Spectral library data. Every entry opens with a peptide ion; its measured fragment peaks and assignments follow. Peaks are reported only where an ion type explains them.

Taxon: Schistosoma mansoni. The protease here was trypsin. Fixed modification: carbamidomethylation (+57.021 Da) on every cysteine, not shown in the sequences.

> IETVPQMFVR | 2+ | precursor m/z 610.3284
[86.097]=97 imm. L/I
[101.071]=9 imm. Q
[102.055]=10 imm. E
[120.081]=51 imm. F
[173.128]=13 int TV-28
[175.119]=21 y(1)
[197.129]=8 int VP
[201.123]=8 int TV
[215.139]=33 a(2)
[226.118]=17 int PQ
[243.133]=40 b(2)
[326.170]=30 b(3)-18
[344.182]=17 b(3)
[357.158]=12 int PQM
[504.227]=6 int PQMF
[552.296]=8 y(4)
[680.352]=7 y(5)
[760.378]=8 y(6)-17
[777.406]=100 y(6)
[876.482]=4 y(7)
[977.521]=26 y(8)
[1106.557]=5 y(9)
[1219.649]=7 precursor
Match confidence: very strong, 99%

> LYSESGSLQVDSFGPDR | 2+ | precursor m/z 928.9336
[136.075]=78 imm. Y
[173.129]=9 int SL-28
[175.119]=50 y(1)
[201.123]=11 int SL
[213.087]=7 int PD
[217.081]=13 int SE
[228.134]=8 int QV
[242.150]=9 int LQ
[249.159]=45 a(2)
[251.102]=9 int YS
[277.153]=23 b(2)
[346.176]=14 b(3)-18
[370.170]=11 y(3)-17
[387.197]=10 y(3)
[427.191]=11 y(4)-17
[444.220]=31 y(4)
[591.289]=14 y(5)
[678.319]=100 y(6)
[793.345]=53 y(7)
[892.415]=53 y(8)
[1003.458]=25 y(9)-17
[1020.474]=53 y(9)
[1133.553]=40 y(10)
[1220.574]=19 y(11)
[1277.613]=51 y(12)
[1346.637]=8 y(13)-18
[1364.646]=72 y(13)
[1493.689]=21 y(14)
[1580.699]=31 y(15)
Match confidence: very strong, 99%

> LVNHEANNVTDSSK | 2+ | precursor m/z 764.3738
[129.102]=100 y(1)-18
[130.086]=34 y(1)-17
[147.113]=59 y(1)
[185.165]=73 a(2)
[201.124]=8 int VT
[213.159]=30 b(2)
[216.134]=15 y(2)-18
[224.115]=23 int NH-28
[234.144]=45 y(2)
[249.098]=11 int HE-18
[252.109]=50 int NH
[267.107]=23 int HE
[321.177]=76 y(3)
[327.202]=7 b(3)
[381.149]=22 int NHE
[436.201]=39 y(4)
[436.265]=34 a(4)
[452.187]=11 int NHEA
[464.261]=17 b(4)
[519.235]=8 y(5)-18
[537.251]=76 y(5)
[593.306]=29 b(5)
[636.327]=20 y(6)
[649.781]=7 y(12)-17^2
[664.343]=7 b(6)
[755.856]=7 precursor-17^2
[778.380]=7 b(7)
[864.399]=17 y(8)
[875.403]=10 b(8)-17
[892.423]=43 b(8)
[935.435]=81 y(9)
[1046.473]=13 y(10)-18
[1064.483]=40 y(10)
[1201.536]=60 y(11)
[1315.576]=14 y(12)
[1527.745]=65 precursor
Match confidence: very strong, 99%

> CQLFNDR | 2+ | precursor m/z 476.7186
[84.045]=15 imm. Q-17
[86.097]=100 imm. L/I
[87.055]=6 imm. N
[88.039]=4 imm. D
[112.087]=5 imm. R-17
[120.081]=26 imm. F
[133.043]=16 a(1)
[175.118]=35 y(1)
[272.069]=3 b(2)-17
[289.096]=5 b(2)
[404.192]=4 y(3)
[551.256]=11 y(4)
[664.342]=11 y(5)
[775.376]=3 y(6)-17
Match confidence: strong, 85%

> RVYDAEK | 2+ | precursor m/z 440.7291
[72.081]=18 imm. V
[84.045]=16 imm. E-18
[84.081]=93 imm. K-17
[88.040]=4 imm. D
[101.107]=4 imm. K
[102.055]=28 imm. E
[112.087]=7 imm. R-17
[129.102]=100 y(1)-18
[130.086]=46 y(1)-17
[136.075]=12 imm. Y
[147.112]=39 y(1)
[239.149]=4 b(2)-17
[256.176]=3 b(2)
[258.144]=11 y(2)-18
[276.155]=4 y(2)
[347.192]=7 y(3)
[391.243]=2 a(3)
[419.238]=6 b(3)
[517.241]=13 b(4)-17
[534.267]=71 b(4)
[588.280]=3 b(5)-17
[605.303]=23 b(5)
[706.350]=20 a(6)
[734.348]=9 b(6)
Match confidence: very strong, 99%